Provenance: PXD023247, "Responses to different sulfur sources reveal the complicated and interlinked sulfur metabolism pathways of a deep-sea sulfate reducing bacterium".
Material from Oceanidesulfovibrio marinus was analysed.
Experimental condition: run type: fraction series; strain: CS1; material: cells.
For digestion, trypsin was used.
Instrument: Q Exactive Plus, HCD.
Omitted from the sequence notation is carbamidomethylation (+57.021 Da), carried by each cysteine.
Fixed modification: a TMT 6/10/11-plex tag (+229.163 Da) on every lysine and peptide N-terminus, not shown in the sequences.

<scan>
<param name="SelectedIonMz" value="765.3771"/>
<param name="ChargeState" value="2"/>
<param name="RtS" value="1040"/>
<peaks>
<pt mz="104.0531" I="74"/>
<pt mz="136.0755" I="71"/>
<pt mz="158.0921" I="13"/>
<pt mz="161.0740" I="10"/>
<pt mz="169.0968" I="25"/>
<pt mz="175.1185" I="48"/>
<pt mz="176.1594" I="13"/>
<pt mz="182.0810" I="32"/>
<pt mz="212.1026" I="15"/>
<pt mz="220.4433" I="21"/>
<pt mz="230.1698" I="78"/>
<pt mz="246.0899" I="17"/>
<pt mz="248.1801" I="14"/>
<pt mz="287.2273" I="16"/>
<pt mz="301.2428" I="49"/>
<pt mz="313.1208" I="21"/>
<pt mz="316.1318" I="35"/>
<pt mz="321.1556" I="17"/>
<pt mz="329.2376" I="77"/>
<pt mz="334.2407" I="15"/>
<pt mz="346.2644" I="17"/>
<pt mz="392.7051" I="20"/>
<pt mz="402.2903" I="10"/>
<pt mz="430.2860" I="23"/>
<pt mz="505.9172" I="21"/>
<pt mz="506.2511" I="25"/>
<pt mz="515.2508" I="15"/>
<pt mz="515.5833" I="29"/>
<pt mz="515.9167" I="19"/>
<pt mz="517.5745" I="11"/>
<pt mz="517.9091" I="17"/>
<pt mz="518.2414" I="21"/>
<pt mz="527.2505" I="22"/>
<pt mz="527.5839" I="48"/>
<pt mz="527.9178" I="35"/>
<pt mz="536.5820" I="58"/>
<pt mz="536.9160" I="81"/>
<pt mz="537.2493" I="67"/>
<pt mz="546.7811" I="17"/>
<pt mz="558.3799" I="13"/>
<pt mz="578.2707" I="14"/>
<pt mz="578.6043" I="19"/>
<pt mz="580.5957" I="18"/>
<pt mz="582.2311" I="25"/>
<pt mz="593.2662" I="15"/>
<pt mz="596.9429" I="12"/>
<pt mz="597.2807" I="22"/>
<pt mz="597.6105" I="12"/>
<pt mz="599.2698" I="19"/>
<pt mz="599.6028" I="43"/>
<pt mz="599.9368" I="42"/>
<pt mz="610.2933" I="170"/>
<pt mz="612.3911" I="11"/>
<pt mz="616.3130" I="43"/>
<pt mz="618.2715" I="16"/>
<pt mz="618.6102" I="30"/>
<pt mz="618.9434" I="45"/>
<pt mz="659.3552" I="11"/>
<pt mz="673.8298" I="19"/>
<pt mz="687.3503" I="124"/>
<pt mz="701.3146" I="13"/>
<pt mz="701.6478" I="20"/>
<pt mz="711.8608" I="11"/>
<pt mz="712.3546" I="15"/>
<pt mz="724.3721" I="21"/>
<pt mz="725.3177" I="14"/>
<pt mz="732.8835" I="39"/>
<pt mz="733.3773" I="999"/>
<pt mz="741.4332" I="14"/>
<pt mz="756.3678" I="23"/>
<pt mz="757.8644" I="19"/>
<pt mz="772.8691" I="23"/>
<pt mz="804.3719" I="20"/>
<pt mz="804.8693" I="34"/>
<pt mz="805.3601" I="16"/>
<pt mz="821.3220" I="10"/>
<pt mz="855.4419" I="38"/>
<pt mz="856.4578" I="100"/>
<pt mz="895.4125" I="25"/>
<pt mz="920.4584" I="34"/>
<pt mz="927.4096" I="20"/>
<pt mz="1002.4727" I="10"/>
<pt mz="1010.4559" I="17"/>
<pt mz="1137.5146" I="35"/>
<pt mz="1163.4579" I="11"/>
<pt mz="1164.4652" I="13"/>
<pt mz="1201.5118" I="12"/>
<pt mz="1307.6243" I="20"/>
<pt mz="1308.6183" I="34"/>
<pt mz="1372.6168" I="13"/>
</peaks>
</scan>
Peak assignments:
| m/z | ion |
|---|---|
| 104.0531 | immonium M |
| 136.0755 | immonium Y |
| 158.0921 | y(1)-NH3 |
| 175.1185 | y(1) |
| 230.1698 | whole tag |
| 301.2428 | a(1) |
| 321.1556 | y(2)-NH3 |
| 329.2376 | b(1) |
| 402.2903 | a(2) |
| 430.2860 | b(2) |
| 593.2662 | y(5)-NH3 |
| 610.2933 | y(5) |
| 612.3911 | b(4)-CH4SO |
| 725.3177 | y(6) |
| 733.3773 | precursor-CH4SO(2+) |
| 741.4332 | b(5)-CH4SO |
| 756.3678 | precursor-H2O(2+) |
| 856.4578 | b(6)-CH4SO |
| 920.4584 | b(6) |
| 1137.5146 | y(10)-CH4SO |
| 1201.5118 | y(10) |
Ranking:
#1 VTM[Oxidation]VEDQGSYR [0.99]
Elemental formula: C61[13C]4H105N16[15N]O23S | Protein match: ABC transporter ATP-binding protein (DQK91_16810, A0A6P1ZE91) | Protein's organism: Oceanidesulfovibrio marinus